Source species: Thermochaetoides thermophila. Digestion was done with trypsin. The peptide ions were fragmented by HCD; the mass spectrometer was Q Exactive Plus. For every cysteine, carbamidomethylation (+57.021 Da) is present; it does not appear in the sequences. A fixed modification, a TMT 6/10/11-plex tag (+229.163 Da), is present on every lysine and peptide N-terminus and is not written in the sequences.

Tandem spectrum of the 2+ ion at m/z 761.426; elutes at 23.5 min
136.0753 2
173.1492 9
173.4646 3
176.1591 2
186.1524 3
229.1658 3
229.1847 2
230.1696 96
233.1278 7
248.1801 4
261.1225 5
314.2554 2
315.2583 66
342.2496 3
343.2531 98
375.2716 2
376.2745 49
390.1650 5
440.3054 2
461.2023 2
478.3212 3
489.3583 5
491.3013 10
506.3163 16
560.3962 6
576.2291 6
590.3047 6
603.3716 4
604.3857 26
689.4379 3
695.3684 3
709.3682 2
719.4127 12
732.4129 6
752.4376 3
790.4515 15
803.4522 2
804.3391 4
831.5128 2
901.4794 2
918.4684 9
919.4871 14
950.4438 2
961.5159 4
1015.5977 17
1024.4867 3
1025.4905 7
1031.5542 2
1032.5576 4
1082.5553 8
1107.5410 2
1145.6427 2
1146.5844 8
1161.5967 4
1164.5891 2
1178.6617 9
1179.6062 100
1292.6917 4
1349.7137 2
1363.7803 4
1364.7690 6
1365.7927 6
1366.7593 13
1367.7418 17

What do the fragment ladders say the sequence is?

The 2+ precursor at m/z 761.426 corresponds to a neutral mass of 1520.837 Da.

The y ions, taken from the C-terminus, build up from water plus a proton (19.018):
y1 376.2745: +357.2567 = K(+229.16)
y2 491.3013: +115.0268 = D
y3 604.3857: +113.0844 = L/I
y4 719.4127: +115.0270 = D
y5 790.4515: +71.0388 = A
y6 919.4871: +129.0356 = E
y7 1082.5553: +163.0682 = Y
y8 1179.6062: +97.0509 = P
Delta (MH+ - last y): 342.24 = L/I with the terminal +229.16

We read the b series from the N-terminus, starting from a proton (1.007):
b1 343.2531: +342.2458 = L/I with the terminal +229.16
b2 440.3054: +97.0523 = P
b3 603.3716: +163.0662 = Y
b4 732.4129: +129.0413 = E
b5 803.4522: +71.0393 = A
b6 918.4684: +115.0162 = D
b7 1031.5542: +113.0858 = L/I
b8 1146.5844: +115.0302 = D
From the last b ion to the whole peptide (MH+, less water): 357.25 = K(+229.16)

Result: IPYEADLDK, 1520.849 Da (calculated). Telling L from I takes more than these masses.

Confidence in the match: 90%
Interpreted peaks:
136.0753,Imm-Y
230.1696,tag ion
233.1278,int PY-28
261.1225,int PY
315.2583,a1
343.2531,b1
376.2745,y1
390.1650,int PYE
440.3054,b2
461.2023,int PYEA
491.3013,y2
576.2291,int PYEAD
590.3047,y8^2+
603.3716,b3
604.3857,y3
719.4127,y4
732.4129,b4
790.4515,y5
803.4522,b5
901.4794,y6-18
918.4684,b6
919.4871,y6
1031.5542,b7
1082.5553,y7
1146.5844,b8
1161.5967,y8-18
1179.6062,y8
Probable second peptide in the scan: IYPSAAEALK/2 at m/z 760.96, with y2 489.3583, b2 506.3163, y3 560.3962, y4 689.4379, y6 831.5128, b7 961.5159, y8 1015.5977, b8 1032.5576, b9 1145.6427, y9 1178.6617